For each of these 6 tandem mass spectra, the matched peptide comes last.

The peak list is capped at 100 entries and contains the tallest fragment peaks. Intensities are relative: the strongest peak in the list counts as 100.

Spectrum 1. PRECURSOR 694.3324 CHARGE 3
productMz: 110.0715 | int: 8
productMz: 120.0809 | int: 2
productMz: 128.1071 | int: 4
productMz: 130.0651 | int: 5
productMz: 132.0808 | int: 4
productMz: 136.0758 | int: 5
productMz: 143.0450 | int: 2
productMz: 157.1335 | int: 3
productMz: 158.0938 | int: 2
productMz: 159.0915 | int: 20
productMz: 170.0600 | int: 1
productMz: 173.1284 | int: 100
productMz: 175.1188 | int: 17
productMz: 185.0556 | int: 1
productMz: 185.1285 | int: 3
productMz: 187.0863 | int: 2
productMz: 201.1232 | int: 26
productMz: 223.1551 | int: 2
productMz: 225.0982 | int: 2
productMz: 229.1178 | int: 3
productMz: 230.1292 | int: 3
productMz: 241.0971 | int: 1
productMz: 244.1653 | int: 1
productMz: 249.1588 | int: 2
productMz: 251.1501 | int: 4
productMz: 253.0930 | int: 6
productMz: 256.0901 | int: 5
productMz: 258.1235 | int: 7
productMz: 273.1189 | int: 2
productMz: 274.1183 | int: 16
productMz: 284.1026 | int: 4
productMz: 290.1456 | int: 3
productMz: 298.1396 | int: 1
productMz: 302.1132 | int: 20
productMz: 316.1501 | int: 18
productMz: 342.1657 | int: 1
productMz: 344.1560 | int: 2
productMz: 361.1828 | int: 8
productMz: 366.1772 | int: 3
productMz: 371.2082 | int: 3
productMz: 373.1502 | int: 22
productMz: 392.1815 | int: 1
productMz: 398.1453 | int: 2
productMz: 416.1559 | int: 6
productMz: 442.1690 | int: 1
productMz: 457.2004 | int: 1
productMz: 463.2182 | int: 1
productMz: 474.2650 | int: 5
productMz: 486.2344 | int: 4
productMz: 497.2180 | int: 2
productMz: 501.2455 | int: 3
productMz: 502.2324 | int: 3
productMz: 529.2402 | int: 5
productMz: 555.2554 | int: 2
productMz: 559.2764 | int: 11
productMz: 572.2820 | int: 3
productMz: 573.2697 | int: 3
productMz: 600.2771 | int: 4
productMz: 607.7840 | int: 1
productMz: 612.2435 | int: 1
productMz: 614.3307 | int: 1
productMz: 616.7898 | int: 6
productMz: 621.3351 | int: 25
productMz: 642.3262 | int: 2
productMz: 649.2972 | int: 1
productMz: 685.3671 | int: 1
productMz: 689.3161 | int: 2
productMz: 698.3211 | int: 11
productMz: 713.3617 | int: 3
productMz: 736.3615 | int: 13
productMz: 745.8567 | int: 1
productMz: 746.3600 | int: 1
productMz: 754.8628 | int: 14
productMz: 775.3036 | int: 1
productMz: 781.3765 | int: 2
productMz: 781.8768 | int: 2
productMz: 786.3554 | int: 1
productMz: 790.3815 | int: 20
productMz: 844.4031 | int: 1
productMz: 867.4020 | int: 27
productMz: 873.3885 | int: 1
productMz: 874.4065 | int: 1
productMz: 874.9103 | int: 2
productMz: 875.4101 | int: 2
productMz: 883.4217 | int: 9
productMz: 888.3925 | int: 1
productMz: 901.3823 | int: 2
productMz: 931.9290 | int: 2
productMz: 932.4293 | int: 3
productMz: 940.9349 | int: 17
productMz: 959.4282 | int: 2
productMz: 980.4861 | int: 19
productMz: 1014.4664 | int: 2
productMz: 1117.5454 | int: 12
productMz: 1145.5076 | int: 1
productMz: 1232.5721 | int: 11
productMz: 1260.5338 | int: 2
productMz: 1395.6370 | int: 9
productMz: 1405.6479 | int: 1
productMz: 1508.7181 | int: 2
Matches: {"SLDWALYDHLMDFLADR": "firm"}
Assignments: {"imm. H": 110.0715, "imm. F": 120.0809, "imm. Y": 136.0758, "internal AL-CO": 157.1335, "y1-NH3": 158.0938, "imm. W": 159.0915, "a2": 173.1284, "y1": 175.1188, "internal AL": 185.1285, "b2": 201.1232, "internal HL-CO": 223.1551, "internal DH-CO": 225.0982, "internal LD": 229.1178, "internal WA-CO": 230.1292, "internal HL": 251.1501, "internal DH": 253.0930, "internal WA": 258.1235, "y2-NH3": 273.1189, "internal DW-CO": 274.1183, "y2": 290.1456, "b3-H2O": 298.1396, "internal DW": 302.1132, "b3": 316.1501, "y3-NH3": 344.1560, "y3": 361.1828, "internal DHL": 366.1772, "internal WAL": 371.2082, "internal DWA": 373.1502, "internal LYD": 392.1815, "internal YDH": 416.1559, "internal ALYD": 463.2182, "y4": 474.2650, "internal LDWA": 486.2344, "internal DHLM": 497.2180, "b4": 502.2324, "internal LYDH": 529.2402, "b5-H2O": 555.2554, "y9++": 559.2764, "b5": 573.2697, "y10++": 616.7898, "y5": 621.3351, "y11-H2O++": 689.3161, "y11++": 698.3211, "y6": 736.3615, "y12-H2O++": 745.8567, "y12-H2O++ 13C": 746.3600, "y12++": 754.8628, "y13-H2O++": 781.3765, "y13-H2O++ 13C": 781.8768, "y13++": 790.3815, "y7": 867.4020, "y14-NH3++": 874.9103, "y14-NH3++ 13C": 875.4101, "y14++": 883.4217, "y15-H2O++": 931.9290, "y15-NH3++": 932.4293, "y15++": 940.9349, "y8": 980.4861, "y9": 1117.5454, "y10": 1232.5721, "y11": 1395.6370, "y12": 1508.7181}

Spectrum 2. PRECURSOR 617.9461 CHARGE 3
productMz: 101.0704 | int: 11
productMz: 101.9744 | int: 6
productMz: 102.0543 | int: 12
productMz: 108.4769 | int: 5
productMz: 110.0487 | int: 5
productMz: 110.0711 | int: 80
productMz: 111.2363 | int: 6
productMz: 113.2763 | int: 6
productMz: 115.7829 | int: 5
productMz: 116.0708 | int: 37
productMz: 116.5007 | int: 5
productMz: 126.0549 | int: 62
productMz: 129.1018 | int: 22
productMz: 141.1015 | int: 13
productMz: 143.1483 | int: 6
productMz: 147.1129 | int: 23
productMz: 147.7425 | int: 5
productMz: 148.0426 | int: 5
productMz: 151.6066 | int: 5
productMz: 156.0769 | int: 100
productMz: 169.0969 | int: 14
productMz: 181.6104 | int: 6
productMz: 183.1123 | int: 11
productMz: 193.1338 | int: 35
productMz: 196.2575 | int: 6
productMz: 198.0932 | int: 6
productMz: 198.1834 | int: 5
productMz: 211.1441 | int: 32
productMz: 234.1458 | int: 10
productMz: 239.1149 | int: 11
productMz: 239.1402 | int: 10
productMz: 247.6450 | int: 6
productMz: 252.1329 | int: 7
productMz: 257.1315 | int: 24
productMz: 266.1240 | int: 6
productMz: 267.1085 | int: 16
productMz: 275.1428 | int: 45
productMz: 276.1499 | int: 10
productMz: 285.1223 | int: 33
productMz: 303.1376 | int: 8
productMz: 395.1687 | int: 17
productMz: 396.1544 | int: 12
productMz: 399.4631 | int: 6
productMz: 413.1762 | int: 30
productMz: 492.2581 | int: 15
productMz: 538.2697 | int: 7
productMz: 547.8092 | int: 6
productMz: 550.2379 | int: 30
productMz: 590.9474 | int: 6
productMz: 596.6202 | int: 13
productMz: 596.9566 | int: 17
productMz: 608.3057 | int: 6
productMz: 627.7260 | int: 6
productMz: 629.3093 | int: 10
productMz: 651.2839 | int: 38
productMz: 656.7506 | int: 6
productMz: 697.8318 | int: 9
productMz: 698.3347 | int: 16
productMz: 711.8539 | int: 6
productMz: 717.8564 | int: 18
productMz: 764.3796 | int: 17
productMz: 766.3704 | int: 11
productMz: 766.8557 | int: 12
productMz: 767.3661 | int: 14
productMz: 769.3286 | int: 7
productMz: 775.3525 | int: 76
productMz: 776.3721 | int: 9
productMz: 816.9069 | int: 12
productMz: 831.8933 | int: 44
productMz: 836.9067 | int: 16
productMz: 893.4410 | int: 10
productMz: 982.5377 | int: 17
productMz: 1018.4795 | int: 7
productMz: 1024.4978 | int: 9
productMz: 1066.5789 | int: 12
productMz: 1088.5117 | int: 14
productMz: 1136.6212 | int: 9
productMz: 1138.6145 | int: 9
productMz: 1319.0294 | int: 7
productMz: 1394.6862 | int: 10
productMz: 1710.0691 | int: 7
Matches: {"(ac)-M(ox)IDERQQELTHQEH": "firm"}
Assignments: {"imm. Q": 101.0704, "imm. E": 102.0543, "imm. H": 110.0711, "y1": 156.0769, "internal TH": 239.1149, "b2-CH4SO": 239.1402, "internal HQ": 266.1240, "y2-H2O": 267.1085, "a2": 275.1428, "y2": 285.1223, "b2": 303.1376, "y3-H2O": 395.1687, "y3-NH3": 396.1544, "y3": 413.1762, "y4": 550.2379, "y5": 651.2839, "b6-CH4SO": 767.3661, "y12++": 775.3525, "y13++": 831.8933}

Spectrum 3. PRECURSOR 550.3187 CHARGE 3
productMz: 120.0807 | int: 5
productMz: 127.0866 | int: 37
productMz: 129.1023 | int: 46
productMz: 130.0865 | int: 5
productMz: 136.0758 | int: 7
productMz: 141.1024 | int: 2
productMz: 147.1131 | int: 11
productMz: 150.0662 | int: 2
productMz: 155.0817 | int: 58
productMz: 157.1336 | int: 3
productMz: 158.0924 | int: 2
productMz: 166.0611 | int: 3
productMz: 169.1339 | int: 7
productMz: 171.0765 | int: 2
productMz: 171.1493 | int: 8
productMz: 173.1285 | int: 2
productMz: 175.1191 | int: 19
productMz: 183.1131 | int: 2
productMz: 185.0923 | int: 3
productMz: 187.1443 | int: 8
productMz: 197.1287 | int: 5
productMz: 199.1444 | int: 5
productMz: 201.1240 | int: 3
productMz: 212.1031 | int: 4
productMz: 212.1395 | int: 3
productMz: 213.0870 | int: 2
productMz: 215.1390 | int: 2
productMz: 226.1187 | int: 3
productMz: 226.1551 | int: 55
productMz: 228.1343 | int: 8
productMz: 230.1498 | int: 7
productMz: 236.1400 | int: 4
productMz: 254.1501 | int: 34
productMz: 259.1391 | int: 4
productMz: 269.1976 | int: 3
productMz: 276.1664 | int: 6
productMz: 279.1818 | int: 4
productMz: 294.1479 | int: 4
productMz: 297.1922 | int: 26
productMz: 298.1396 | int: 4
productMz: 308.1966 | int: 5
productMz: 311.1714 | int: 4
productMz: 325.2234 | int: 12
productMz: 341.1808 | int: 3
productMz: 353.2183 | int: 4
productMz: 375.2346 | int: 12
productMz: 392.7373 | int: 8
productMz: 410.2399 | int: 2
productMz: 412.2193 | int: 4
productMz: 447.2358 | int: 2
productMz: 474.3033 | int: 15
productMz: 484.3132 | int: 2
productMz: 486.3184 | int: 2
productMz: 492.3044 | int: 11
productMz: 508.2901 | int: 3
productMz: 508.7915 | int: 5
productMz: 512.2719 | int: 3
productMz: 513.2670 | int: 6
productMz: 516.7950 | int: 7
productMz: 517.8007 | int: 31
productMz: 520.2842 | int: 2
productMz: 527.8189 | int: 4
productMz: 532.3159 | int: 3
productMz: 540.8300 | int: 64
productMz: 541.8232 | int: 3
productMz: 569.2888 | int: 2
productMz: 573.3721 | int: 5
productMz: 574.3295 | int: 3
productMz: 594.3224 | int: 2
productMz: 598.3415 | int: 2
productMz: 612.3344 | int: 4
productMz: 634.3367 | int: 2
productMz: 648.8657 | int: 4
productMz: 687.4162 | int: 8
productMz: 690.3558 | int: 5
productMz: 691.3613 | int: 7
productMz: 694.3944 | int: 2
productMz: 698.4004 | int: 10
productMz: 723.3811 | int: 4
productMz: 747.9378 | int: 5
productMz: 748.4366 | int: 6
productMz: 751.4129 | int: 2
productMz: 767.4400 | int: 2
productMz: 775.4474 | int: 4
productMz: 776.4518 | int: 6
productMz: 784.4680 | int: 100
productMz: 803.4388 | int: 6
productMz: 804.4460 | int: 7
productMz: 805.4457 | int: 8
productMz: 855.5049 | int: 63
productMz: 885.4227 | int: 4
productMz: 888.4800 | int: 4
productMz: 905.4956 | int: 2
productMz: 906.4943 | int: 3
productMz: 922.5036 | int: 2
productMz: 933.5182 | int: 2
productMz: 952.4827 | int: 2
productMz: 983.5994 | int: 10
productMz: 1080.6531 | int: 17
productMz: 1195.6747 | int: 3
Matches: {"GPVVTDPKAPNVVVTR": "firm"}
Assignments: {"a2": 127.0866, "b2": 155.0817, "y1-NH3": 158.0924, "internal PV-CO": 169.1339, "internal VV-CO": 171.1493, "internal VT-CO": 173.1285, "y1": 175.1191, "internal VT-H2O": 183.1131, "internal DP-CO": 185.0923, "internal PV": 197.1287, "internal VV": 199.1444, "internal VT": 201.1240, "internal PN": 212.1031, "internal DP": 213.0870, "a3": 226.1551, "b3-H2O": 236.1400, "b3": 254.1501, "y2-NH3": 259.1391, "y2": 276.1664, "internal PKA": 297.1922, "internal PNV": 311.1714, "a4": 325.2234, "internal DPK": 341.1808, "b4": 353.2183, "y3": 375.2346, "y7++": 392.7373, "internal PNVV": 410.2399, "internal DPKA": 412.2193, "y4": 474.3033, "y9++": 492.3044, "internal PKAPN": 508.2901, "internal PVVTD": 512.2719, "y10-NH3++": 532.3159, "y10++": 540.8300, "b6": 569.2888, "y5": 573.3721, "y11++": 598.3415, "y12++": 648.8657, "y6": 687.4162, "y13++": 698.4004, "y14++": 747.9378, "y14++ 13C": 748.4366, "y7-NH3": 767.4400, "y7": 784.4680, "y8": 855.5049, "y9": 983.5994, "y10": 1080.6531, "y11": 1195.6747}

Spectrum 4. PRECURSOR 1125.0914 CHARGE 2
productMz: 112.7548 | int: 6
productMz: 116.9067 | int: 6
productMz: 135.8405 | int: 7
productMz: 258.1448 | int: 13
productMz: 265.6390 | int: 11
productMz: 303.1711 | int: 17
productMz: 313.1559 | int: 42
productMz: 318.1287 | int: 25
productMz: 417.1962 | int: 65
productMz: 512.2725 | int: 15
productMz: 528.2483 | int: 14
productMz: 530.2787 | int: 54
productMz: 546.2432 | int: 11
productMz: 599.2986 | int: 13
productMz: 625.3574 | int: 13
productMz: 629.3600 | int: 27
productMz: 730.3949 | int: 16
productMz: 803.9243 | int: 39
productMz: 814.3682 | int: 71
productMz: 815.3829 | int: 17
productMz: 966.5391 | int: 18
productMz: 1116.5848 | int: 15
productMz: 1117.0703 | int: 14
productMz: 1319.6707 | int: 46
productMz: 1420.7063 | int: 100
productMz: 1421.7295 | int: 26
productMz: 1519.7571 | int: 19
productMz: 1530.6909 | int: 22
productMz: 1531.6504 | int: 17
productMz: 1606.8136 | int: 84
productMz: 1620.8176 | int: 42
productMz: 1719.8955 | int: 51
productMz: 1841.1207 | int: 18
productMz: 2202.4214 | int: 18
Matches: {"STEVLLSVTGEQYGRPISGQK": "good"}
Assignments: {"y2-NH3": 258.1448, "b3": 318.1287, "b4": 417.1962, "b5-H2O": 512.2725, "b5": 530.2787, "b6-H2O": 625.3574, "y6": 629.3600, "b7": 730.3949, "y18++": 966.5391, "b11": 1116.5848, "y12": 1319.6707, "y13": 1420.7063, "y15": 1606.8136, "b15": 1620.8176, "y16": 1719.8955}

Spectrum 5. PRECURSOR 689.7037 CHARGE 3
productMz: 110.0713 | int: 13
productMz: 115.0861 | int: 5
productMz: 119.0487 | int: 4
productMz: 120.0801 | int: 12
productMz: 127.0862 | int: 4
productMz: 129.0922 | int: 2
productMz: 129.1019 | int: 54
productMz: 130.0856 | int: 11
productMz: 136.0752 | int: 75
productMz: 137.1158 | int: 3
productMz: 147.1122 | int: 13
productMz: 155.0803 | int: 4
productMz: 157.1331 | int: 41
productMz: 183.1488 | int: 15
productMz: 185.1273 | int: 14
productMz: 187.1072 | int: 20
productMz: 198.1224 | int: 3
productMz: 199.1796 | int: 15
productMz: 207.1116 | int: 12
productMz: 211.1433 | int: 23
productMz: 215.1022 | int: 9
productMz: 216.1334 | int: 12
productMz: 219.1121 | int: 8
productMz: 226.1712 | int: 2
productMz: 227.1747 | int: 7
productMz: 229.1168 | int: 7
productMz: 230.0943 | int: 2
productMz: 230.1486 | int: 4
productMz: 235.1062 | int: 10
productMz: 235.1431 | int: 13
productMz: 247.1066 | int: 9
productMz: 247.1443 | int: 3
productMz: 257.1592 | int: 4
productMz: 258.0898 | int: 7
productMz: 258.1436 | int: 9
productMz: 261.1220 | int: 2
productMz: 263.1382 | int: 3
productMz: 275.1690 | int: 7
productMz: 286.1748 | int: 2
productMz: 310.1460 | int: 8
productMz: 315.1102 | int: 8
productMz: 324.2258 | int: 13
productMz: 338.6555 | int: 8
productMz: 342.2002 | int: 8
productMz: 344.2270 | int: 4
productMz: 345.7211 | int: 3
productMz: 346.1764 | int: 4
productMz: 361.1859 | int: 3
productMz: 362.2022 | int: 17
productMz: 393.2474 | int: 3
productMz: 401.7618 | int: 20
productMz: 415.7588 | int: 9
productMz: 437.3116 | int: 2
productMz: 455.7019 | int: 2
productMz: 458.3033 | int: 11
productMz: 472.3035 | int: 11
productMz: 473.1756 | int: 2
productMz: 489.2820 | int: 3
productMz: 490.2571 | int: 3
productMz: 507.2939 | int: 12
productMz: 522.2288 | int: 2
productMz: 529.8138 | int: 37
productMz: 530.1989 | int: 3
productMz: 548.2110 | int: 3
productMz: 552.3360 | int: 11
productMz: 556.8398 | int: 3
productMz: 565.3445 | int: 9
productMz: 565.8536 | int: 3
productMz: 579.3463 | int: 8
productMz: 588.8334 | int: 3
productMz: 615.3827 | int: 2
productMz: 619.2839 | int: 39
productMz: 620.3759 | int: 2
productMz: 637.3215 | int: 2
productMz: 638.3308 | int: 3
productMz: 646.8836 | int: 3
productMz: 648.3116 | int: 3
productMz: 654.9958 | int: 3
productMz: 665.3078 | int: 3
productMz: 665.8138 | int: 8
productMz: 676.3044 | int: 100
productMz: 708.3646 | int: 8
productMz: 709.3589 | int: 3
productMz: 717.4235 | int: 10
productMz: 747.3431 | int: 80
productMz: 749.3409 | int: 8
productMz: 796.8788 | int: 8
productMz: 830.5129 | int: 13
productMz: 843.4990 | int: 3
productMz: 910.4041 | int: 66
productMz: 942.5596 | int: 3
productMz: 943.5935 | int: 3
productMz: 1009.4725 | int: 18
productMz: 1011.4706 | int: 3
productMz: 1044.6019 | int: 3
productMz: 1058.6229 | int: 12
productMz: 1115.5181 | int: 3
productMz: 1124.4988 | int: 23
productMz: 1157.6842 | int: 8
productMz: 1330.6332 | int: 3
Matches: {"SKKYPLLLDVYAGPC(cam)SQK": "firm"}
Assignments: {"internal GP-CO": 127.0862, "y1-H2O": 129.1019, "y1-NH3": 130.0856, "imm. Y": 136.0752, "y1": 147.1122, "internal GP": 155.0803, "internal PL-CO": 183.1488, "internal DV-CO": 187.1072, "b2-H2O": 198.1224, "internal LL-CO": 199.1796, "internal YA-CO": 207.1116, "internal PL": 211.1433, "internal DV": 215.1022, "b2": 216.1334, "internal LL": 227.1747, "internal LD": 229.1168, "internal PC(cam)-CO": 230.0943, "internal YA": 235.1062, "internal VY-CO": 235.1431, "y2-H2O": 257.1592, "internal PC(cam)": 258.0898, "y2-NH3": 258.1436, "internal YP": 261.1220, "internal VY": 263.1382, "y2": 275.1690, "y5++": 310.1460, "internal GPC(cam)": 315.1102, "internal PLL": 324.2258, "y6++": 338.6555, "internal LLD": 342.2002, "b3": 344.2270, "y3": 362.2022, "b7++": 415.7588, "internal PLLL": 437.3116, "y8++": 455.7019, "b8++": 472.3035, "internal PC(cam)SQ": 473.1756, "b4-H2O": 489.2820, "b4": 507.2939, "y4": 522.2288, "b9++": 529.8138, "internal PLLLD": 552.3360, "b10++": 579.3463, "y5": 619.2839, "y6": 676.3044, "b6": 717.4235, "y7": 747.3431, "b7": 830.5129, "y8": 910.4041, "b8": 943.5935, "y9": 1009.4725, "b9": 1058.6229, "y10": 1124.4988, "b10": 1157.6842}

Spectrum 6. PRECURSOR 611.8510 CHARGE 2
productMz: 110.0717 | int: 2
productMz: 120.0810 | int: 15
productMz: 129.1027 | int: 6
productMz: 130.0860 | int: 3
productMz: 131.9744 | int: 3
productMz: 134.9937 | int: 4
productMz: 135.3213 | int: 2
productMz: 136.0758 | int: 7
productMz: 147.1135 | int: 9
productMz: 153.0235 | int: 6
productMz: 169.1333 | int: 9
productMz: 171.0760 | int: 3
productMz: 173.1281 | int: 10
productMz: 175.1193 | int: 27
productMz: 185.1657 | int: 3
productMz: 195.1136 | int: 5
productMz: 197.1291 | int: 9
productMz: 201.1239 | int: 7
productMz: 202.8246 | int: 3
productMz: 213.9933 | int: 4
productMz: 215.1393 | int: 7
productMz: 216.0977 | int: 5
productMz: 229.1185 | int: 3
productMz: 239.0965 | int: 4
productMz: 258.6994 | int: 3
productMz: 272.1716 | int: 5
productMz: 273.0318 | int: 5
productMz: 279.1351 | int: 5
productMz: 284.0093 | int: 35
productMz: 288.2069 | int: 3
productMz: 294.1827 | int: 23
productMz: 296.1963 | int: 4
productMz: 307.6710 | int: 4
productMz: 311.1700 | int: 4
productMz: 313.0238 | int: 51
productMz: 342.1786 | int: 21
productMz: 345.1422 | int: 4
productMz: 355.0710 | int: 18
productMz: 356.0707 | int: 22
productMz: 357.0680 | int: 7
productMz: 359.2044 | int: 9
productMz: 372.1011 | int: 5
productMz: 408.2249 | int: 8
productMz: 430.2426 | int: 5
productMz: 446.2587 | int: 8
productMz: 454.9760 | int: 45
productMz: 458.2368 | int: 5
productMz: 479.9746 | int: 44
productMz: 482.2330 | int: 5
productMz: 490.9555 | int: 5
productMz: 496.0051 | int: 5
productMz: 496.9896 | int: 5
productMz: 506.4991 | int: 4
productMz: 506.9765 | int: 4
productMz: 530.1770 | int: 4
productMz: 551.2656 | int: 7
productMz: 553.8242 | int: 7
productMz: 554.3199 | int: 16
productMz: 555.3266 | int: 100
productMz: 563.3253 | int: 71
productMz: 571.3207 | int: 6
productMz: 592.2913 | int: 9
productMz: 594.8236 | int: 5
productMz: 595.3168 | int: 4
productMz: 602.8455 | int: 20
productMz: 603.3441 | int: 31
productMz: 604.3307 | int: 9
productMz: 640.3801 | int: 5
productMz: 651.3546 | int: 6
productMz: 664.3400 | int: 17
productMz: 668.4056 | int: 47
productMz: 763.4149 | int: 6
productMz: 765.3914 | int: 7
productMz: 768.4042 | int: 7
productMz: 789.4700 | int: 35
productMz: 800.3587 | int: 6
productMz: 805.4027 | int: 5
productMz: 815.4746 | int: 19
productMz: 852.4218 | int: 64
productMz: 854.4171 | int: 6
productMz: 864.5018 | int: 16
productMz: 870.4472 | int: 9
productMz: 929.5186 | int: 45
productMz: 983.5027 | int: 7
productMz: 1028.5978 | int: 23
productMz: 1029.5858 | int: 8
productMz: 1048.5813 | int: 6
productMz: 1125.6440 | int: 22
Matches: {"PPVNFLPVPSR": "firm"}
Assignments: {"imm. F": 120.0810, "internal PV-CO": 169.1333, "y1": 175.1193, "b2": 195.1136, "internal PV": 197.1291, "b3": 294.1827, "internal PVN": 311.1700, "y3-NH3": 342.1786, "y3": 359.2044, "b4": 408.2249, "y10-H2O++": 554.3199, "y5": 555.3266, "y10++": 563.3253, "internal PVNFL": 571.3207, "precursor-H2O++": 602.8455, "precursor-NH3++": 603.3441, "b6-NH3": 651.3546, "y6": 668.4056, "y7": 815.4746, "b8": 864.5018, "y8": 929.5186, "y9": 1028.5978, "b10": 1048.5813, "y10": 1125.6440}

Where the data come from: The sample was sourced from Homo sapiens. Tandem mass spectra were obtained by HCD.